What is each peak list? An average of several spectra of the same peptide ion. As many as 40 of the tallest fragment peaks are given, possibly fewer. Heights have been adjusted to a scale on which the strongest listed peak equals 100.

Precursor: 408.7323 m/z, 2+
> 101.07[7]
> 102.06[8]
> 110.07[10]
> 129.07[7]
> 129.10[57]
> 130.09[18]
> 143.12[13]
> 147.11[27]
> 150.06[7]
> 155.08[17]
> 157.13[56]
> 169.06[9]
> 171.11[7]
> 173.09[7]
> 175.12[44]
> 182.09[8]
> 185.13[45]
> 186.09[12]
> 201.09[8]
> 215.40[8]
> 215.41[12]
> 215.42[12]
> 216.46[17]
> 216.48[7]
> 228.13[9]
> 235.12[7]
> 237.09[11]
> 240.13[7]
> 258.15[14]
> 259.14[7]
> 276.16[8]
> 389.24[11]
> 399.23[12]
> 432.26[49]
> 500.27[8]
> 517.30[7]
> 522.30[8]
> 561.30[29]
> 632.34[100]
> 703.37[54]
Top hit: LAAEGVTR
Confidence in the match: firm
Modified residues: none
Molecular formula: C34H61N11O12
Calculated mass: 815.4501 Da
Matched intensity: 56%
Backbone bonds with an ion: 5 of 7
Protein's organism: Escherichia coli
Stretches of unproven order: G5-T7
Marked peaks:
m/z 632.34: y6
m/z 157.13: a2
m/z 703.37: y7
m/z 432.26: y4
m/z 185.13: b2
m/z 175.12: y1
m/z 561.30: y5
m/z 258.15: internal GVT
m/z 201.09: internal AE
m/z 102.06: immonium E
m/z 259.14: y2-NH3
m/z 173.09: internal AE-CO
m/z 240.13: internal GVT-H2O

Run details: The sample was prepared from Escherichia coli. Fragmentation used: HCD.